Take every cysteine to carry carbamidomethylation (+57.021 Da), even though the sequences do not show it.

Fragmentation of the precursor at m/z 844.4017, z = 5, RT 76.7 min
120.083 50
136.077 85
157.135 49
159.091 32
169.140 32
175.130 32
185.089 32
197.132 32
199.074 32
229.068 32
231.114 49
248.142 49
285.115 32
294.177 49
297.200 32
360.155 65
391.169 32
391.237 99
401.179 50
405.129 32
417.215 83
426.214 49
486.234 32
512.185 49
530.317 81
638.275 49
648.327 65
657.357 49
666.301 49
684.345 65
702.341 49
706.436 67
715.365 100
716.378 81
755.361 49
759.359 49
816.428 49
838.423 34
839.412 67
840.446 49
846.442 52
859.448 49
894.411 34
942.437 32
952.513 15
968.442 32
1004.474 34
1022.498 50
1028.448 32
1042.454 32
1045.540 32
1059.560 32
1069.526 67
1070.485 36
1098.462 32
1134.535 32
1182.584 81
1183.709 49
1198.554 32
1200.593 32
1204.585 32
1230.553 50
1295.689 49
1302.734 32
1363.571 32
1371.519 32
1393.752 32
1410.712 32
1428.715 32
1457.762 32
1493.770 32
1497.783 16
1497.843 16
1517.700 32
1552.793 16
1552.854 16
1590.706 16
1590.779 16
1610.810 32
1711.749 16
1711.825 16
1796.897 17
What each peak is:
mz,ion
120.083,immonium F
136.077,immonium Y
417.215,y4
648.327,y12(2+)
666.301,b7-18
684.345,y7-18
702.341,y7
755.361,b8
839.412,y8
846.442,y24(3+)
968.442,y9
1028.448,b10-18
1182.584,y11
1295.689,y12
1610.810,y15
Top candidate: EGAAHAFAQYNMDQFTPVKLDGSEESVLITEHGDLGQGR
Conf.: possible, 60%

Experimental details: Material from Cyprinus carpio was analysed. The sample: material: skin mucus; treatment: non-exposed control; group: non-exposed control. Proteins were cut into peptides with trypsin. Note that the instrument was TripleTOF 5600.